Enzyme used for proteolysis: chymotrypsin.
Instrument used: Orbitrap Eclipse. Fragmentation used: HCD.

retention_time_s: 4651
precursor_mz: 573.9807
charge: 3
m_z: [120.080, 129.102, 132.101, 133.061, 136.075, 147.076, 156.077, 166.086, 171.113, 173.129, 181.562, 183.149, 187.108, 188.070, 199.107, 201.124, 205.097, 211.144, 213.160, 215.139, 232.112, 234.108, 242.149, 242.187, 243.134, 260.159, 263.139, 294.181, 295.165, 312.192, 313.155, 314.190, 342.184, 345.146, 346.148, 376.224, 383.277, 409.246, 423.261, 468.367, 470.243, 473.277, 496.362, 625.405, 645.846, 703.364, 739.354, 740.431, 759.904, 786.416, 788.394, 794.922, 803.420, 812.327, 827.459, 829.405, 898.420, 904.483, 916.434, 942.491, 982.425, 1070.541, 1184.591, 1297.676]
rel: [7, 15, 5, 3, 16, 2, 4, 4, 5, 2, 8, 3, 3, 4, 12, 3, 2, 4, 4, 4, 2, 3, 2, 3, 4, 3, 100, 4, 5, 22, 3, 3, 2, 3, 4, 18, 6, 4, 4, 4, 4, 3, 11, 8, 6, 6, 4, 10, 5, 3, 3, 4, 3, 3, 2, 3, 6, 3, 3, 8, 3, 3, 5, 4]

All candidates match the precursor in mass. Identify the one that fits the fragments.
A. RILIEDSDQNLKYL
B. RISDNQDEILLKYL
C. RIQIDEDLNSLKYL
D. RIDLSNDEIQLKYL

A
Per candidate, the matched b and y ions number 13 for A, 6 for B, 7 for C and 6 for D.

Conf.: 99%
Fragment ions: 136.075 (immonium Y), 496.362 (b4), 740.431 (b6), 942.491 (b8), 625.405 (b5), 383.277 (b3), 1184.591 (b10), 132.101 (y1), 295.165 (y2), 1297.676 (b11), 423.261 (y3), 794.922 (b13++), 468.367 (a4), 260.159 (y4-NH3++), 1070.541 (b9), 827.459 (b7)